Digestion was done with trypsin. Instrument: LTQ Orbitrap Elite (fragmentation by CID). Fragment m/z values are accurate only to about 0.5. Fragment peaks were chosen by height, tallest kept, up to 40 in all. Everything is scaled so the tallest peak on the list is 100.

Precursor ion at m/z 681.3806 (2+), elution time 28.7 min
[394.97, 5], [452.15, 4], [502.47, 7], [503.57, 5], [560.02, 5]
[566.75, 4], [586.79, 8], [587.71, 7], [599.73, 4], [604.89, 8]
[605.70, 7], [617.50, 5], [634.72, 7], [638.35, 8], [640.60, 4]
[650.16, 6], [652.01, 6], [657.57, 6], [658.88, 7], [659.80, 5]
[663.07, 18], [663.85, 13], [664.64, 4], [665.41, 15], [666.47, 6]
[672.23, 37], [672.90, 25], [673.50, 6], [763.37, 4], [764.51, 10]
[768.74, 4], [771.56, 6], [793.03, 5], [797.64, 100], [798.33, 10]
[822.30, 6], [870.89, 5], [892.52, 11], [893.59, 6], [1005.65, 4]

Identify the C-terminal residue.
R, that is, arginine.

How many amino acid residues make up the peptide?
Residues: 11.

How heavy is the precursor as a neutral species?
1360.747 Da, where the mass equals 2 times (m/z − 1.00728).

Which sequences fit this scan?
ENLLQVYKQAR
Match probability: 99%

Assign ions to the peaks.
502.47 y4 | 665.41 y5 +Y | 764.51 y6 +V | 892.52 y7 +Q | 1005.65 y8 +L | 452.15 b4-H2O | 672.23 prec-H2O++ | 666.47 y5 M+1 | 893.59 y7 M+1

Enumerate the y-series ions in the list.
y4, y5, y6, y7 and y8.